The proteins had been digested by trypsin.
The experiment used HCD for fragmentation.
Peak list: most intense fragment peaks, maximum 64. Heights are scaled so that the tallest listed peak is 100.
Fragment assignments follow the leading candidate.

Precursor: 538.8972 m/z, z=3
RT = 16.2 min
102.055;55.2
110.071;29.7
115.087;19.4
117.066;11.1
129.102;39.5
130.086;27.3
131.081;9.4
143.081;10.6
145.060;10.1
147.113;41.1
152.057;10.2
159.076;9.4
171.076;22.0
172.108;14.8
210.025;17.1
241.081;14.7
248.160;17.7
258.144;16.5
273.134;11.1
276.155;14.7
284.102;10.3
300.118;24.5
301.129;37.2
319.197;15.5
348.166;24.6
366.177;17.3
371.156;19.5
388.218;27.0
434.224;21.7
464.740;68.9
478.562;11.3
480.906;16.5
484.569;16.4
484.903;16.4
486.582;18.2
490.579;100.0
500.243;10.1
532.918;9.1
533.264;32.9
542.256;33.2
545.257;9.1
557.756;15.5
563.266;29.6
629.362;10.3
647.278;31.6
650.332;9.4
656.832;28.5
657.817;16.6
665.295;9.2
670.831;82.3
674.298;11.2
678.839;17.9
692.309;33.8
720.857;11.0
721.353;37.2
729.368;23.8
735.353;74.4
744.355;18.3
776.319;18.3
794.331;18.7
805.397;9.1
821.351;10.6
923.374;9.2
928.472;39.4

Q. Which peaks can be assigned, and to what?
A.
* 147.113 = y1 +K
* 248.160 = y2 +T
* 319.197 = y3 +A
* 434.224 = y4 +D
* 563.266 = y5 +E
* 692.309 = y6 +E
* 821.351 = y7 +E
* 366.177 = b3 +EVH
* 794.331 = b7
* 923.374 = b8 +E
* 129.102 = y1-H2O
* 130.086 = y1-NH3
* 545.257 = y5-H2O
* 273.134 = y5-H2O++
* 674.298 = y6-H2O
* 348.166 = b3-H2O
* 647.278 = b6-H2O
* 776.319 = b7-H2O
* 102.055 = a1
* 300.118 = int. PSD
* 110.071 = imm. H

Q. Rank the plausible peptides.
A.
1) EVHPSDEEEEDATK (very strong)

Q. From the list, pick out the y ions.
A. y1, y2, y3, y4, y5, y6 and y7.

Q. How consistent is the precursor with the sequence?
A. Theoretical m/z 538.8970; mass error +0.3 ppm.